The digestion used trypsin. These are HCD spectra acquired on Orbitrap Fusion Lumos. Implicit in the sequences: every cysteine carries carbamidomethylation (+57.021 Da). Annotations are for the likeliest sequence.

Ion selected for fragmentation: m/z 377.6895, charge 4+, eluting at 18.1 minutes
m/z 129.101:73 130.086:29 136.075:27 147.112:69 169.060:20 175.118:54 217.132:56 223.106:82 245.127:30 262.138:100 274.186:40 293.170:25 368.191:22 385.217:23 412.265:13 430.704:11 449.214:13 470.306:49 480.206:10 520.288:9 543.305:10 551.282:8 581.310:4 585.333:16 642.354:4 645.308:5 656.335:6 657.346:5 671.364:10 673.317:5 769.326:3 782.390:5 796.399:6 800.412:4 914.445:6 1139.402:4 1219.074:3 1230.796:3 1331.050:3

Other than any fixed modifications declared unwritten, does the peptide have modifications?
Nope.

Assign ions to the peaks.
* 223.106 = a2
* 129.101 = y1-H2O
* 147.112 = y1
* 130.086 = y1-NH3
* 136.075 = Y immonium
* 449.214 = y7-NH3^2+
* 412.265 = y3
* 543.305 = y4
* 671.364 = y5
* 914.445 = y7
* 782.390 = y6-H2O
* 800.412 = y6

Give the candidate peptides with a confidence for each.
SYPFVNEQMHKK - 99%